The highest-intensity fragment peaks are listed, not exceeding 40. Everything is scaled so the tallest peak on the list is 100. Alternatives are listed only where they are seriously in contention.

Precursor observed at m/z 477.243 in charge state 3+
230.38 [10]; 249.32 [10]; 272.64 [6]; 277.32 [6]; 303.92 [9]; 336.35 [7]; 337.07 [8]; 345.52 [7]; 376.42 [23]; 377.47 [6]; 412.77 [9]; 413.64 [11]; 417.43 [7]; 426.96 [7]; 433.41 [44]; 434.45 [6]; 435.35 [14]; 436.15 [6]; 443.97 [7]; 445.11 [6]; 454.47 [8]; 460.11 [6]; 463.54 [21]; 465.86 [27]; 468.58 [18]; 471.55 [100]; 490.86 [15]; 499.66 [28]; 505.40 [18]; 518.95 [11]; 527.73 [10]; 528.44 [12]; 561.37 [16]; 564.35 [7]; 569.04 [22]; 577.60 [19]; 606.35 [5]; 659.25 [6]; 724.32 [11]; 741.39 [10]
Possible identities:
1) SSHSGPAEATEK[TMT6plex]	0.35
Measured neutral mass: 1428.707 Da
Fragment ions: 277.32 = b6(2+); 303.92 = y3(2+) or b7-H2O(2+); 376.42 = y1; 377.47 = y1 13C; 412.77 = b9(2+); 463.54 = b10(2+); 471.55 = prec-H2O(3+); 505.40 = y2; 518.95 = b11-H2O(2+); 527.73 = b11(2+); 606.35 = y3

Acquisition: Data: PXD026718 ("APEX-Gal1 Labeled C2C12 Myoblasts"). The biological source of the sample is Mus musculus. Sample details: strain: C2C12; material: myoblast cells; treatment: APEX-galectin-1 proximity labeling; extract: streptavidin enrichment of biotinylated proteins. The proteins were cleaved with trypsin. Tandem mass spectra were obtained on Orbitrap Fusion by means of CID fragmentation. Fragment m/z values are accurate only to about 0.5.